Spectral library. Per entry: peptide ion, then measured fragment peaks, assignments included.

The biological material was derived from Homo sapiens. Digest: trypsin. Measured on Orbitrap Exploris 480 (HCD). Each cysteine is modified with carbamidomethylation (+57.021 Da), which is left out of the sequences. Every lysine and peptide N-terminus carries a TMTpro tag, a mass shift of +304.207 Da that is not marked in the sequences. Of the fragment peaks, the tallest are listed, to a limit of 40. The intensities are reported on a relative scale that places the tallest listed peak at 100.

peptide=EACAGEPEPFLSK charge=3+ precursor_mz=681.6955
120.0807|16 <imm(F)>
170.0446|5
187.0711|12 <internal-GE>
199.1075|30 <internal-EP-CO>
209.0919|4 <internal-EP-H2O>
217.1333|77 <internal-PF-CO>
227.1024|48 <internal-EP>
230.1700|19
233.1647|7 <internal-FL-CO>
245.1282|54 <internal-PF>
261.1595|4 <internal-FL>
287.6610|5
305.2141|11 <intact tag>
323.1797|6
324.1550|7 <internal-PEP>
333.1657|4
358.2122|8 <internal-PFL>
388.2873|4
406.2617|4 <a1>
434.2566|28 <b1>
448.2817|11 <y5(2+)>
451.3195|35 <y1>
471.2231|4 <internal-PEPF>
505.2938|22 <b2>
537.3490|6
538.3515|100 <y2>
574.3152|16
633.4252|4 <y3-H2O>
637.3293|10 <a3>
651.4354|62 <y3>
665.3242|37 <b3>
708.3664|7 <a4>
736.3613|27 <b4>
793.3824|36 <b5>
798.5034|23 <y4>
894.4304|24 <a6>
895.5561|30 <y5>
922.4249|68 <b6>
1120.5267|5 <a8>
1148.5199|14 <b8>
Reliability: 99%

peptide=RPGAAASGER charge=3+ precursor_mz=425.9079
110.0713|15
112.0869|32 <imm(R-NH3)>
115.0866|22
116.0706|17
158.0924|23 <y1-NH3>
175.1189|78 <y1>
215.1257|7
226.1186|10 <internal-PGA>
231.1614|12 <b1(2+)>
272.1716|31
289.1747|7
297.1561|9 <internal-PGAA>
306.1992|10
307.1965|11
396.2384|8
408.2043|8 <y9(2+)>
411.7607|29
444.2909|17
448.2149|19 <y4>
458.2705|8 <b7(2+)>
486.7805|13 <b8(2+)>
519.2521|20 <y5>
537.3049|11
551.7834|8
552.2872|15
559.7937|18
560.2967|31
560.7989|81
575.2977|7
580.2721|8
590.2890|20 <y6>
598.3630|18 <b3-NH3>
661.3266|9 <y7>
665.3856|9
669.4000|8 <b4-NH3>
718.3477|16 <y8>
798.3740|7 <y9-NH3>
815.4002|100 <y9>
918.4846|11
946.4790|8
Reliability: 99%

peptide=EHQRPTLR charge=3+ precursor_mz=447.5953
110.0712|86 <imm(H)>
112.0869|20 <imm(R-NH3)>
113.0709|8
115.0866|12
116.0706|12
155.0927|7
158.0923|18 <y1-NH3>
175.1189|100 <y1>
199.1075|6 <internal-PT>
249.0982|8
262.1509|17
266.1247|8 <internal-HQ>
271.1764|6 <y2-NH3>
288.2032|6 <y2>
294.6747|8
406.2620|8 <a1>
415.1950|6
419.7284|8 <b4-NH3(2+)>
428.2328|8
434.2569|37 <b1>
441.9198|10 <parent-NH3(3+)>
445.7508|20 <y7-NH3(2+)>
454.2643|33 <y7(2+)>
468.2936|6 <y4-H2O>
469.2756|10 <y4-NH3>
486.3032|56 <y4>
569.8372|6
571.3155|16 <b2>
583.3145|8
583.8124|20
584.3149|22
592.3262|59
592.8282|79
625.3779|19 <y5-NH3>
736.4100|9
737.3996|7
753.4363|29 <y6-NH3>
890.4951|20 <y7-NH3>
981.5389|8
982.5425|11
Reliability: 99%

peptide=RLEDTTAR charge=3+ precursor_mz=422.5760
110.0712|100
112.0869|25 <imm(R-NH3)>
113.0707|8
115.0866|14
116.0705|21
120.0686|10
136.0756|15
158.0924|25 <y1-NH3>
175.1189|86 <y1>
207.6426|22
222.1422|9
229.1291|9 <y2-NH3>
230.1702|23
301.1621|7
305.2143|37 <intact tag>
322.2410|13
323.2249|44
335.2248|11
364.2517|7
380.7222|8
384.2490|9
388.2883|9
405.7705|15
419.2577|9
419.7674|24
442.2721|12
444.2905|12
445.2719|13
448.2513|20 <y4>
451.3197|22
555.2977|9
555.8007|17
563.2786|11 <y5>
639.2842|7
672.2020|13
687.2155|9
688.2213|15
689.2268|37
690.2253|51
805.4050|13 <y7>
Reliability: 99%

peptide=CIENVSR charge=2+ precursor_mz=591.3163
110.0712|6
111.0440|7
112.0505|13
112.0868|10 <imm(R-NH3)>
115.0864|6
116.0705|7
136.0617|12
136.0756|4
152.0565|10
158.0922|14 <y1-NH3>
175.1187|60 <y1>
186.1234|4
230.1699|20
245.1242|9 <y2-NH3>
262.1507|8 <y2>
305.2140|9 <intact tag>
361.2189|5 <y3>
458.2354|7 <y4-NH3>
465.2448|18 <b1>
475.2618|22 <y4>
534.2841|12
578.3291|10 <b2>
707.3708|15 <b3>
717.3886|6 <y6>
764.3539|5
766.3706|6
792.4384|4
821.4145|20 <b4>
934.4323|4
952.4628|11
1006.4790|8
1007.4756|15
1008.4803|17
1024.4989|82
1025.5022|96
1026.5070|100
1052.4933|5
1053.4988|6
1054.4996|6
1135.5448|9
Reliability: 99%